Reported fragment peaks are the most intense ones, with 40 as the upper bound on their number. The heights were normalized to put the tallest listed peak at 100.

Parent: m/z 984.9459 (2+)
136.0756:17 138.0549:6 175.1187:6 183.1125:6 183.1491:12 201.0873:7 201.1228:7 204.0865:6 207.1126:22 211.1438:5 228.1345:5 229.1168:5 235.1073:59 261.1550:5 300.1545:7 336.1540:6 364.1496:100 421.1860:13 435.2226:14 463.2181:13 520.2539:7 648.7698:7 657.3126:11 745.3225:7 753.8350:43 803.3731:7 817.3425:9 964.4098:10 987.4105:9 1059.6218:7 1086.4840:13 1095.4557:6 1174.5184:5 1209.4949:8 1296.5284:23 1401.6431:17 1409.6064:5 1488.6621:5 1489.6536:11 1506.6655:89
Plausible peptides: {"YAEVPISNMFC[Carbamidomethyl]HVC[Carbamidomethyl]NK": "firm, 99%"}
Modifications: carbamidomethylation on C11 and carbamidomethylation on C14; Calculated mass: 1967.8692 Da; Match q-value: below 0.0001; Neutral mass: 1967.877 Da; Residues whose order the peaks leave open: Y1-A2, N15-K16
Fragment annotation:
ion	m/z
imm. Y	136.0756
internal IS-H2O	183.1125
internal PI-CO	183.1491
internal AE	201.0873
internal IS	201.1228
a2	207.1126
internal PI	211.1438
internal EV	229.1168
b2	235.1073
y2	261.1550
internal AEV	300.1545
a3	336.1540
b3	364.1496
y3	421.1860
a4	435.2226
b4	463.2181
y4	520.2539
y10²⁺	648.7698
y5	657.3126
y12-NH3²⁺	745.3225
y12²⁺	753.8350
y13²⁺	803.3731
y6	817.3425
y7	964.4098
y8	1095.4557
y9	1209.4949
y10	1296.5284
y11	1409.6064
y12-H2O	1488.6621
y12	1506.6655

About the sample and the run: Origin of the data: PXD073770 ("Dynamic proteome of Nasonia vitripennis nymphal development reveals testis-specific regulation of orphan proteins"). Source organism: Nasonia vitripennis. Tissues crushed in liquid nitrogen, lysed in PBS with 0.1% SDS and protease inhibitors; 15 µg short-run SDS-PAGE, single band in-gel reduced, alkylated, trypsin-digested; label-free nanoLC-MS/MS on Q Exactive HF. The peptides result from digestion with trypsin. The data come from Q Exactive HF.